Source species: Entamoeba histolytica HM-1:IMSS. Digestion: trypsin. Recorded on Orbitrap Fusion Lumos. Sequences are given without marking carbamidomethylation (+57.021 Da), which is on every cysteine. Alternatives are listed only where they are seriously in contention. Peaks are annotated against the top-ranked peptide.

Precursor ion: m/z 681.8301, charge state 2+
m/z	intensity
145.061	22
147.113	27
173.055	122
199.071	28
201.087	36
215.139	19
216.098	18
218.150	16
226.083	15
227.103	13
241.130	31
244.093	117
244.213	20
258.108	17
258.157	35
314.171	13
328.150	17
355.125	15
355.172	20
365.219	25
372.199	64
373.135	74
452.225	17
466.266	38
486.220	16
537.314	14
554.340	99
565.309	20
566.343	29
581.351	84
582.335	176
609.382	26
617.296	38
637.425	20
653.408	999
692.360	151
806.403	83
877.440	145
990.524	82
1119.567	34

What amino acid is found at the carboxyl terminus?
Lysine, symbol K.

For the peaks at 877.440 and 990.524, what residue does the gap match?
The separation is 113.084, consistent with leucine or isoleucine (L/I) at residue mass 113.084.

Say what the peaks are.
y1 at 147.113, y2 at 218.150, y3 at 365.219, y4 at 466.266, y6 at 692.360, y7 at 806.403, y8 at 877.440, y9 at 990.524, y10 at 1119.567, b2 at 173.055, b3 at 244.093, b4 at 373.135, b5 at 486.220, b3-H2O at 226.083, b4-H2O at 355.125, a2 at 145.061, a3 at 216.098, int GAE at 258.108, int AEL at 314.171, int PET at 328.150

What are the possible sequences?
DGAELANPETFAK
Certainty: 0.99